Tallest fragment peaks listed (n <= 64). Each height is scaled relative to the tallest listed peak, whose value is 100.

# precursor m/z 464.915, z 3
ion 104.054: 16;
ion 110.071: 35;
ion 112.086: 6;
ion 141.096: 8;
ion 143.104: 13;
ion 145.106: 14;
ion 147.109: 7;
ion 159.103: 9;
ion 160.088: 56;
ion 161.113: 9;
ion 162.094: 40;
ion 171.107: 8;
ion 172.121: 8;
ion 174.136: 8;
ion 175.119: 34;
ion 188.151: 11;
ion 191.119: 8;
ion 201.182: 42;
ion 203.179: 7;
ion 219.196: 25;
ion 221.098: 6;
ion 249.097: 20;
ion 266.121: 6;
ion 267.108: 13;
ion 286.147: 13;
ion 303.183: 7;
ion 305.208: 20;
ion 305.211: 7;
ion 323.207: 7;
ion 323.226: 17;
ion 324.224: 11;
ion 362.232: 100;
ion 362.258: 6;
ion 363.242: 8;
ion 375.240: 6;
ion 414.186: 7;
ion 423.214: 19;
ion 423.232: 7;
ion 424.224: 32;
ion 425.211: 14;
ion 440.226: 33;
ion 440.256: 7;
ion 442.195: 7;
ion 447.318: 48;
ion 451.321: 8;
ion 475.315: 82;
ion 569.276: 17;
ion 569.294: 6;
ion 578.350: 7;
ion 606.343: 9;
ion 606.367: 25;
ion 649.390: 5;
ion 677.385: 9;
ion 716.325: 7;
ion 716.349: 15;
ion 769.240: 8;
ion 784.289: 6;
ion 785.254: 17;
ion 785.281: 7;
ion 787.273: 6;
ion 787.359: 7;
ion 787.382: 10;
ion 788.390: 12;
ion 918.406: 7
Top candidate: [iTRAQ8plex]-GLMAFEHQR
How sure: 0.99
Bond coverage: 7 of 8
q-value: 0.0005
Species: Mus musculus
Residues whose order the peaks leave open: E6-H7
Matched peaks:
mz,ion
362.232,b1+
475.315,b2+
447.318,a2+
110.071,immonium H
175.119,y1+
606.367,b3+
249.097,EH-H2O internal
423.214,y3-NH3+
569.276,y4+
104.054,immonium M
716.349,y5+
267.108,EH internal
286.147,y2-NH3+
787.382,y6+
677.385,b4+
305.211,intact tag
303.183,y2+
112.086,immonium R-NH3

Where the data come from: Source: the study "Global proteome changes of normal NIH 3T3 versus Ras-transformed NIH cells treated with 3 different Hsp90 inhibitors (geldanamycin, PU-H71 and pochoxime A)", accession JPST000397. This sample is of Mus musculus origin. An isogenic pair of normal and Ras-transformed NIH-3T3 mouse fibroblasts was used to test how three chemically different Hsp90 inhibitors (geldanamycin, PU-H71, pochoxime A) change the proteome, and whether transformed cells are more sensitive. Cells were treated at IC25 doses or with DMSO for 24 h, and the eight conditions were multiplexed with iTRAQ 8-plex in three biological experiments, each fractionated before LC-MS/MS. Recorded for this sample: material: cultured fibroblast cells; time: 24 h treatment; medium: DMEM with 10% fetal bovine serum; mixed in run: normal NIH-3T3 and Ras-transformed NIH-3T3 cells treated with vehicle (DMSO), geldanamycin, PU-H71 or pochoxime A. The digest was prepared with trypsin. Recorded on TripleTOF 5600.